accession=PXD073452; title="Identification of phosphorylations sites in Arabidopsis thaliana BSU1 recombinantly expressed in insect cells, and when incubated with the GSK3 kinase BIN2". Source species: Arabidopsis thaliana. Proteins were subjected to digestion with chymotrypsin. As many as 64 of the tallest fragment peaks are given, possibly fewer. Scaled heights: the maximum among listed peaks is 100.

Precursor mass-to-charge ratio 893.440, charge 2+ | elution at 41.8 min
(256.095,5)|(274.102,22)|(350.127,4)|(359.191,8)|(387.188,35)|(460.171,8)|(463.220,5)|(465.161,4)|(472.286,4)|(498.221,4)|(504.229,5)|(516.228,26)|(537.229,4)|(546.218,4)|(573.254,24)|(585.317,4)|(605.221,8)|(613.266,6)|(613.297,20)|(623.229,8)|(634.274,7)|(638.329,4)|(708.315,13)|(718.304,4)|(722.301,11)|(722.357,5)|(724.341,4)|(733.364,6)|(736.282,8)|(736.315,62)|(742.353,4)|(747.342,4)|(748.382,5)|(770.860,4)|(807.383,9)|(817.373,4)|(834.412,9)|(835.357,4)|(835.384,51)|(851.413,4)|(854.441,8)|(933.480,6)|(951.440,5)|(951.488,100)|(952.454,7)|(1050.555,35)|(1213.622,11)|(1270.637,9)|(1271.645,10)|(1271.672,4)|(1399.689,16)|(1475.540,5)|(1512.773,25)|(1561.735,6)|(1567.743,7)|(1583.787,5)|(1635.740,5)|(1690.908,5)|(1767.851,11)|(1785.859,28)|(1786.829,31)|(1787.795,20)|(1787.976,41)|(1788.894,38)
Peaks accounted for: 613.297 -> y6; 854.441 -> y8 +LQ; 951.488 -> y9 +P; 1050.555 -> y10 +V; 1213.622 -> y11 +Y; 1270.637 -> y12 +G; 1399.689 -> y13 +E; 1512.773 -> y14 +I; 1583.787 -> y15 +A; 274.102 -> b3 +DSA; 387.188 -> b4 +I; 516.228 -> b5 +E; 573.254 -> b6 +G; 736.315 -> b7 +Y; 835.384 -> b8 +V; 1567.743 -> b15; 933.480 -> y9-H2O; 748.382 -> y14-NH3 2+; 256.095 -> b3-H2O; 498.221 -> b5-H2O; 718.304 -> b7-H2O; 817.373 -> b8-H2O; 359.191 -> a4; 708.315 -> a7; 807.383 -> a8; 1785.859 -> p; 463.220 -> int. IEGY; 1271.645 -> y12 isotope
Leading candidate: DSAIEGYVPLQHGAETV, secure
Chemical formula: C78H120N20O28
Theoretical neutral mass: 1784.8581 Da
Observed mass: 1784.865 Da
Cleavage: one end was not made by the enzyme
Stretches of unproven order: D1-S2, L10-Q11, H12-E15, T16-V17